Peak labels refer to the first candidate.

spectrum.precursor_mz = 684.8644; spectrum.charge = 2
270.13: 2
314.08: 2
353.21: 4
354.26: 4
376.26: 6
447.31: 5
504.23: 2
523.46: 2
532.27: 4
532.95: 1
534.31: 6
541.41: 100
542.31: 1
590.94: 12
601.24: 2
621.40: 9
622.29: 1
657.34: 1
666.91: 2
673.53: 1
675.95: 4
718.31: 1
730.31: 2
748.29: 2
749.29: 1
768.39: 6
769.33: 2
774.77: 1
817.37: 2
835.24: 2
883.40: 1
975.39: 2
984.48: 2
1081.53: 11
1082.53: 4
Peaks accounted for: {"y1 +K[TMT6plex]": 376.26, "y2 +A": 447.31, "y3 +S": 534.31, "y4 +S": 621.40, "y5 +F": 768.39, "y8 +PTD": 1081.53, "y8^2+": 541.41, "y9^2+ +V": 590.94, "b6": 601.24, "b7 +F": 748.29, "y8-H2O^2+": 532.27, "b3-H2O": 270.13, "b7-H2O": 730.31, "b8-H2O": 817.37, "b10-H2O": 975.39, "parent-H2O^2+": 675.95, "y4 iso1": 622.29, "y5 iso1": 769.33, "y8 iso1": 1082.53}
Possible identities:
* STVPTDFSSAK[TMT6plex] (prob. 99%)
Calculated monoisotopic mass: 1367.7136 Da; Mass error: +0.5 ppm; Matched intensity: 86%; Cleavages seen: 7 of 10; From protein: Leukocyte surface antigen CD47 (CD47, Q08722); Neutral mass: 1367.714 Da; Stretches of unproven order: S1-T2, P4-D6

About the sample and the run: The sample was taken from Homo sapiens. Recorded for this sample: strain: SH-SY5Y; material: cell lysate; extract: streptavidin enrichment of probe-labelled proteins. The peptides come from proteins digested with trypsin. MS2 spectra: CID, acquired on Orbitrap Fusion Lumos. MS2 resolution: low (0.5 m/z tolerance).